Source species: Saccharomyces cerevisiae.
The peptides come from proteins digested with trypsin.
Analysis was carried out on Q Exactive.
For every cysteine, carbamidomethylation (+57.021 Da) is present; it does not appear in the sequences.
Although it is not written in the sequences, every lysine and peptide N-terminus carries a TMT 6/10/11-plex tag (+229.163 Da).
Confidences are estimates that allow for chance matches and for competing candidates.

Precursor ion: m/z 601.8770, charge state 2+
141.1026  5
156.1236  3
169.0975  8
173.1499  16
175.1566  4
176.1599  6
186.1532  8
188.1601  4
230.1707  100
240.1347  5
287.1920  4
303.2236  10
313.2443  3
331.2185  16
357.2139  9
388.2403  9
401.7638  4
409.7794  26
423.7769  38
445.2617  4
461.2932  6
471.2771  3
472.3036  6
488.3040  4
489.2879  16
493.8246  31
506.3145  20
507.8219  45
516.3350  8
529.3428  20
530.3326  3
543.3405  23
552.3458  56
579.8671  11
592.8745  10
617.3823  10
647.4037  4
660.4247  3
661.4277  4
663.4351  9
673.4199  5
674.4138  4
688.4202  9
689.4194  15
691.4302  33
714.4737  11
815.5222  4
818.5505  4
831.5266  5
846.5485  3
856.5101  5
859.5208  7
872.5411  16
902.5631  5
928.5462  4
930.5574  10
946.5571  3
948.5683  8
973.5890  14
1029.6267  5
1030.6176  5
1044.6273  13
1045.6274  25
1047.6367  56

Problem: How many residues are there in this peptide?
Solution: 8 residues in total.

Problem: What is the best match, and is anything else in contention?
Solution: TGTKPAAV (0.99)

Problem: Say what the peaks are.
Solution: {"y4": 357.2139, "y5": 714.4737, "y6": 815.5222, "y7": 872.5411, "b1": 331.2185, "b2": 388.2403, "b3": 489.2879, "b4": 846.5485, "b4++": 423.7769, "b5++": 472.3036, "b6++": 507.8219, "b7++": 543.3405, "b3-H2O": 471.2771, "a1": 303.2236, "a3": 461.2932, "a4": 818.5505, "p-H2O++": 592.8745, "PAA internal": 240.1347, "GTK internal": 516.3350, "intact tag": 230.1707}

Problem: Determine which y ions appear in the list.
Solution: y4, y5, y6 and y7.

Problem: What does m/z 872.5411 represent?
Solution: The ion y7 gives the peak at m/z 872.5411; it corresponds to the last 7 residues (GTKPAAV), charge 1+.

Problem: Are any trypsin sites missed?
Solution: Zero.

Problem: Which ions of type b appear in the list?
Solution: b1, b2, b3, b4, b5, b6 and b7.